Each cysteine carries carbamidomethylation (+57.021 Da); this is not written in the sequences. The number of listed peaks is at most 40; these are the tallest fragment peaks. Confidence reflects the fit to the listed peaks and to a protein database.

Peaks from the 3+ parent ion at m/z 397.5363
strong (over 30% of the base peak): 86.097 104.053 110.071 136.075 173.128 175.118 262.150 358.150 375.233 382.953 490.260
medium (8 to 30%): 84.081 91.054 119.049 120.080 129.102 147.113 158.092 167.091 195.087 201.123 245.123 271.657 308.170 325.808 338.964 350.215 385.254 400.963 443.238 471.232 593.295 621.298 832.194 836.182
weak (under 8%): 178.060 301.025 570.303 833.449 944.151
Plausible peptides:
* YGHLVMDLSR (prob. 99%)
Chemical formula: C52H83N15O15S; Backbone bonds with an ion: 7 of 9; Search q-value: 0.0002; Source protein: Alkaline phosphatase synthesis transcriptional regulatory protein PhoP (phoP, A0A0K2GJF5); Position in protein: 140-149; Taxon: Nitrospira moscoviensis
Explained peaks: L/I immonium at 86.097, M immonium at 104.053, H immonium at 110.071, Y immonium at 136.075, y1-NH3 at 158.092, GH-CO internal at 167.091, LS-CO internal at 173.128, y1 at 175.118, GH internal at 195.087, LS internal at 201.123, y2-NH3 at 245.123, y2 at 262.150, GHL internal at 308.170, HLV internal at 350.215, b3 at 358.150, y3 at 375.233, a4 at 443.238, b4 at 471.232, y4 at 490.260, b5 at 570.303, y5 at 621.298, y7 at 833.449

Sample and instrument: The analysed material came from Nitrospira moscoviensis. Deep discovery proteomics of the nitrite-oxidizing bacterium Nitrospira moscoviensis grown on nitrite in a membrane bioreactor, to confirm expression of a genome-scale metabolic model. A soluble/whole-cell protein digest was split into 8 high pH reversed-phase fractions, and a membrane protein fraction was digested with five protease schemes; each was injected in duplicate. Sample details: run type: fraction series; strain: M-1; genome: NZ_CP011801.1; material: cells; medium: NOB mineral salts medium with nitrite; setting: membrane bioreactor, steady state; extract: soluble protein fraction, high pH reversed-phase fractionated; fraction: high pH fraction 5. The digesting enzyme was trypsin. The mass spectrometer was Q Exactive.